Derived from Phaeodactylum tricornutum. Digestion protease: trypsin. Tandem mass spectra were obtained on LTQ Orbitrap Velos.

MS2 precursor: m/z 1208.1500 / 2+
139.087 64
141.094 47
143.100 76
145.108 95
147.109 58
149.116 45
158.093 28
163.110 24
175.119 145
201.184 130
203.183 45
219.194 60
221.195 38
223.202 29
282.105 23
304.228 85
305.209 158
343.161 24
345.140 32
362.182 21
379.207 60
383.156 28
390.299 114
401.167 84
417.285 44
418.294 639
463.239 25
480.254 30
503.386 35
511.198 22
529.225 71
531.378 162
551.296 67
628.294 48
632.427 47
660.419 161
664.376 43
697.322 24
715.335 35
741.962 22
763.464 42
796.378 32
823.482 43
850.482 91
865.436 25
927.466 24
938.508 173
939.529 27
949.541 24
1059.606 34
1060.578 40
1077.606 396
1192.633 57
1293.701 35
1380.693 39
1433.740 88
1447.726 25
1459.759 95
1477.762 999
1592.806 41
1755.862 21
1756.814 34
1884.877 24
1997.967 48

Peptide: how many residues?
The peptide is 19 residues long.

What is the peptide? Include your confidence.
- [+304.2054]-ILEYDPSTDQVSVLATGFR [0.90]

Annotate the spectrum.
| m/z | ion |
|---|---|
| 158.093 | y1-NH3 |
| 175.119 | y1 |
| 305.209 | whole tag |
| 343.161 | internal DQV |
| 345.140 | internal TDQ |
| 362.182 | y3-NH3 |
| 379.207 | y3 |
| 390.299 | a1 |
| 401.167 | internal DPST |
| 418.294 | b1 |
| 480.254 | y4 |
| 503.386 | a2 |
| 529.225 | internal PSTDQ |
| 531.378 | b2 |
| 551.296 | y5 |
| 628.294 | internal PSTDQV |
| 632.427 | a3 |
| 660.419 | b3 |
| 664.376 | y6 |
| 823.482 | b4 |
| 850.482 | y8 |
| 938.508 | b5 |
| 949.541 | y9 |
| 1059.606 | y10-H2O |
| 1060.578 | y10-NH3 |
| 1077.606 | y10 |
| 1192.633 | y11 |
| 1380.693 | y13 |
| 1459.759 | y14-H2O |
| 1477.762 | y14 |
| 1592.806 | y15 |
| 1755.862 | y16 |
| 1884.877 | y17 |
| 1997.967 | y18 |

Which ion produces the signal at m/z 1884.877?
m/z 1884.877 is assigned as y17, that is, the last 17 residues (EYDPSTDQVSVLATGFR), charge 1+.